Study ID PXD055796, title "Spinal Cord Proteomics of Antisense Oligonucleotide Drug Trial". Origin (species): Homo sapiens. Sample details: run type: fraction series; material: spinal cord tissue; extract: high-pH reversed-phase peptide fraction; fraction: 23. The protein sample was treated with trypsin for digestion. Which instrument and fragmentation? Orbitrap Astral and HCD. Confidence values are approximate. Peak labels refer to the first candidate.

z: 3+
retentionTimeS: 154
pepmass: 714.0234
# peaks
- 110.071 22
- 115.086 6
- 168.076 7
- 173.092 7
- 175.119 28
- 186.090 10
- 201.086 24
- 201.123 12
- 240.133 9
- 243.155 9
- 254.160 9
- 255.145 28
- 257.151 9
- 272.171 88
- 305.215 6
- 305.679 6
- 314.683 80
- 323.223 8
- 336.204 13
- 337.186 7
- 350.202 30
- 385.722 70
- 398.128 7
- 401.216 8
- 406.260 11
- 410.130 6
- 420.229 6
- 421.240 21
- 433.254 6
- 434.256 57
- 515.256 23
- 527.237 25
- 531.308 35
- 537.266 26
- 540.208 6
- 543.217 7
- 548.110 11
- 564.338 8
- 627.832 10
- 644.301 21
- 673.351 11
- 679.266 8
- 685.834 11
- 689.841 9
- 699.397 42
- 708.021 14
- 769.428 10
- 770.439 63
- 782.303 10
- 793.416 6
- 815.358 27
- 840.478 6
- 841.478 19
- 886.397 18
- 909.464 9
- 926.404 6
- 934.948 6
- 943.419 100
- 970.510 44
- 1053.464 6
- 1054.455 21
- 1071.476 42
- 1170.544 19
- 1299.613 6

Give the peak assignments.
y(9): 943.419
y(2): 272.171
b(5): 770.439
b(1): 434.256
b(7): 970.510
b(4): 699.397
y(10): 1071.476
b(2): 531.308
y(1): 175.119
y(2)-17: 255.145
y(7): 815.358
int(PPAAAE): 537.266
y(10)-18^2: 527.237
int(AE): 201.086
y(4): 515.256
y(10)-17: 1054.455
y(5): 644.301
y(11): 1170.544
b(6): 841.478
y(8): 886.397
parent-18^3: 708.021
a(1): 406.260
y(2)-18: 254.160
int(PAA): 240.133
y(3): 401.216
int(AE-28): 173.092
int(PPAA): 337.186
whole tag: 305.215
y(9)-17: 926.404
y(10)-18: 1053.464

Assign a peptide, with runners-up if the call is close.
(tmtpro)-EPPAAAEVQGAGNENEPR, probability 99%

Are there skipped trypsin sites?
There are none.